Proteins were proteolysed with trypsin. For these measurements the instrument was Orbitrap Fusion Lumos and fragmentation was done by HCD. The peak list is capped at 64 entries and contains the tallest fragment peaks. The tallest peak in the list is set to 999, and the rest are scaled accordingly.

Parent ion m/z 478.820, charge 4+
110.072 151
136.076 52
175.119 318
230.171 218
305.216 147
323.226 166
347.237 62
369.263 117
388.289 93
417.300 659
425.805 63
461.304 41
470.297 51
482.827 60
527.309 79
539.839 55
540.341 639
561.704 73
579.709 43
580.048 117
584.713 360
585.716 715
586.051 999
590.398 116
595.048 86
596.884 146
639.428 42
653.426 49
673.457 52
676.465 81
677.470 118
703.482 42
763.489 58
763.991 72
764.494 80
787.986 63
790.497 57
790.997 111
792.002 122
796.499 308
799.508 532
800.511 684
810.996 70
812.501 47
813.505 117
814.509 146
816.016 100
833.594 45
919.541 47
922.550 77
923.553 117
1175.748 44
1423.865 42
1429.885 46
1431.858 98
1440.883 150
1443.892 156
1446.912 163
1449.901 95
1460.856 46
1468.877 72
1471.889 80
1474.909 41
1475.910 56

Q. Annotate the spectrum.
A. {"417.300": "y4(2+)", "540.341": "b4(2+)", "175.119": "y1", "305.216": "cleaved tag", "596.884": "b5(2+)", "369.263": "b1(2+)", "590.398": "y2-17", "425.805": "b2(2+)", "482.827": "b3(2+)", "653.426": "b6(2+)", "833.594": "y4", "1175.748": "y7", "703.482": "y3-17"}

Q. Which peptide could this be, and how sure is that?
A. (+304.21)-K(+304.21)LNDLIK(+304.21)R
Match probability: 0.99

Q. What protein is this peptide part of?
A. EH domain-containing protein 3 (Ehd3, Q9QXY6), residues 293 to 300; number of other genes with the same peptide: 2.

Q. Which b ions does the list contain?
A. b1, b2, b3, b4, b5 and b6.